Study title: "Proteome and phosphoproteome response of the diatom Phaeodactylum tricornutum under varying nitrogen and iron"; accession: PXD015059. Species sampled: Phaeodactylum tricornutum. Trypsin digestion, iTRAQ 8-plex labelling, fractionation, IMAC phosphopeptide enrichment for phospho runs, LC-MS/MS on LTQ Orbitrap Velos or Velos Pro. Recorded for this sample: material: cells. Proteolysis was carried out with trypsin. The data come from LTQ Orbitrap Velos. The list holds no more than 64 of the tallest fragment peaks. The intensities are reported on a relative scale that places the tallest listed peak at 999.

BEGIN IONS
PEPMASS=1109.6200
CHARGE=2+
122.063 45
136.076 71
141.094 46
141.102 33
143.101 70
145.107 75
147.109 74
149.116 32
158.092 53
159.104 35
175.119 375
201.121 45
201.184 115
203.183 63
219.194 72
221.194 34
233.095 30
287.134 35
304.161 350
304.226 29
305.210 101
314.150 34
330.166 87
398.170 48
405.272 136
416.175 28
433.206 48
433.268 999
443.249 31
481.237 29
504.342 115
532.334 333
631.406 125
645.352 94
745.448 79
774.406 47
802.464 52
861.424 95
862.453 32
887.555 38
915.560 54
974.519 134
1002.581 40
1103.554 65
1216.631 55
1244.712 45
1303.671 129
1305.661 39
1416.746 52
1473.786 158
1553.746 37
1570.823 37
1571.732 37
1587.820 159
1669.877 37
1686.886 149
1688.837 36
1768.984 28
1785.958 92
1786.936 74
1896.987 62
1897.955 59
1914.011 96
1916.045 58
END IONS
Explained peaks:
158.092  y1-17
175.119  y1
201.121  int(LS)
287.134  y2-17
304.161  y2
305.210  cleaved tag
330.166  int(SLE)
405.272  a1
416.175  y3-17
433.206  y3
433.268  b1
443.249  int(LSLE)
504.342  a2
532.334  b2
631.406  b3
645.352  y5
745.448  b4
774.406  y6
802.464  b5
861.424  y7
887.555  a6
915.560  b6
974.519  y8
1002.581  b7
1103.554  y9
1216.631  y10
1244.712  b9
1303.671  y11
1416.746  y12
1473.786  y13
1570.823  y14-17
1587.820  y14
1669.877  y15-17
1686.886  y15
1768.984  b14-17
1785.958  y16
What it could be: {"[+304.2054]-QVVNGLSLEISELVEER": "99%"}
Modified residues: an iTRAQ 8-plex tag on the N-terminus; Molecular formula: C89[13C]7H164N25[15N]O33; Calculated mass: 2217.2159 Da; Mass error: +4.3 ppm; Intensity explained: 75%; Cleavages seen: 15 of 16; From protein: Uncharacterized protein (PHATRDRAFT_42958, B7FQ54); Position in protein: 195-211